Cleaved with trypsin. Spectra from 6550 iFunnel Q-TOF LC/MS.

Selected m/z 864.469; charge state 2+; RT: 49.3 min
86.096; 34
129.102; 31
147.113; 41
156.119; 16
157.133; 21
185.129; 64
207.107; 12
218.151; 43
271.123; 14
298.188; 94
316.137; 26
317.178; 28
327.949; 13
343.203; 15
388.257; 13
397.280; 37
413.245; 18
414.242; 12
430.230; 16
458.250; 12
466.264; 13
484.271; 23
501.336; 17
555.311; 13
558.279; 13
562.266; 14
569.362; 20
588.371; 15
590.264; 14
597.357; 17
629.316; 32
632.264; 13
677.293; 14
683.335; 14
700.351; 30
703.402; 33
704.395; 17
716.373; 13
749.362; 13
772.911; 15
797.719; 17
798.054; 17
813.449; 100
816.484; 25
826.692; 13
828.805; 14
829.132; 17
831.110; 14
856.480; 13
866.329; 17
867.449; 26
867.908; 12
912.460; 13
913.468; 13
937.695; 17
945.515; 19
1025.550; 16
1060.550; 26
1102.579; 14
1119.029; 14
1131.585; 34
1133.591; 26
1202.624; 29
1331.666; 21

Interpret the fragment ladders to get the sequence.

The precursor's neutral mass is 1726.923 Da, given m/z 864.469 and charge 2+.

y series from the C-terminal end, starting value H2O + H+ (19.018):
y1 147.113: +128.095 = K
y2 218.151: +71.038 = A
y4 388.257: +170.106 = a mass that would fit A + V, or G + L/I
y5 501.336: +113.079 = L/I
y6 588.371: +87.035 = S
y7 703.402: +115.031 = possibly D
y8 816.484: +113.082 = L/I
y9 945.515: +129.031 = E
y10 1060.550: +115.035 = D
y11 1131.585: +71.035 = A
y12 1202.624: +71.039 = A
y13 1331.666: +129.042 = E
Gap from the last y ion to MH+: 396.26 = residues left unassigned

b series from the N-terminal end, starting value H+ (1.007):
b2 185.129: +184.122 = a mass that would fit A + L/I
b4 397.280: +212.151 = a mass that would fit L/I + V
b6 597.357: +200.077 = a mass that would fit A + E
b? 912.460: +315.103 = a mass that would fit E + W
b? 1025.550: +113.090 = L/I

Combined: [184.122 Da][212.151 Da]EAADEL[115.031 Da]SL[170.106 Da]AK. These steps give only the mass of each gap. L is written for L/I.

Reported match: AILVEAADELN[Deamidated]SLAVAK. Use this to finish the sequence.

184.122: AI, 184.121 by calculation
212.151: LV, 212.152 by calculation
115.031: N[Deamidated], 115.027 by calculation
170.106: AV, 170.106 by calculation
Peptide mass: 1726.935 Da (calculated).

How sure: almost certain
Identified fragments:
86.10: imm. L/I
129.10: y1-H2O
147.11: y1
157.13: a2
185.13: b2
218.15: y2
388.26: y4
397.28: b4
501.34: y5
569.36: a6
588.37: y6
597.36: b6
703.40: y7
816.48: y8
912.46: b9
913.47: b9 isotope
945.52: y9
1025.55: b10
1060.55: y10
1131.59: y11
1202.62: y12
1331.67: y13